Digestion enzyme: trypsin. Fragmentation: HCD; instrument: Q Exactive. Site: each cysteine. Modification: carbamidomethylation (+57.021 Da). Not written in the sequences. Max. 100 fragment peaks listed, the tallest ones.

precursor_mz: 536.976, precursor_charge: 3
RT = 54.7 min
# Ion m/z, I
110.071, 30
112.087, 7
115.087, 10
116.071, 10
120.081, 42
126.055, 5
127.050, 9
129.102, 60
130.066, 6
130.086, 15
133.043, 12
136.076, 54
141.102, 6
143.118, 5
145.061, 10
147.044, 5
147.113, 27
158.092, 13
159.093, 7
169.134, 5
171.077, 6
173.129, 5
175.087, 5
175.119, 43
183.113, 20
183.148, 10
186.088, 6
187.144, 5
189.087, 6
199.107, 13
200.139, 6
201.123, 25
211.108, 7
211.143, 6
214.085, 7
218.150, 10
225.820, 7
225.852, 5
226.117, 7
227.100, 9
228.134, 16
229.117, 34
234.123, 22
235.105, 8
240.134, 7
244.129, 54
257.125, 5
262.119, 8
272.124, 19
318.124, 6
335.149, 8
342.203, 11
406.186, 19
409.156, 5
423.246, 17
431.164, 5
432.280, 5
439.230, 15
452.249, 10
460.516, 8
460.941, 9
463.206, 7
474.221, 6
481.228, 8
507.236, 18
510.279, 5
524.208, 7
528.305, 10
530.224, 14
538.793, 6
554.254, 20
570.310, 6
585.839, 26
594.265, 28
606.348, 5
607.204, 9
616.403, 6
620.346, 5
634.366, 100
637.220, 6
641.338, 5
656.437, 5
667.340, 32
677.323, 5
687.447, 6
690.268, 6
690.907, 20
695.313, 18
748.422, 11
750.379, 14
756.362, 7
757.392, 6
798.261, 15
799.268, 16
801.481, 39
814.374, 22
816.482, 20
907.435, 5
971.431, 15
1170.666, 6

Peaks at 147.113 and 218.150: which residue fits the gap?
The separation is 71.037, consistent with alanine (A) at residue mass 71.037.

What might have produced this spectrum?
LDLPPEKPLTSSLAK (confident)

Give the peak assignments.
129.10: y1-18
130.09: y1-17
147.11: y1
200.14: y2-18
201.12: a2
211.11: b2-18
218.15: y2
229.12: b2
342.20: b3
423.25: y12(3+)
452.25: internal-PPEK
460.94: y13(3+)
528.31: y10-18(2+)
585.84: y11(2+)
606.35: y6
634.37: y12(2+)
690.91: y13(2+)
748.42: y14(2+)
816.48: y8
1170.67: y11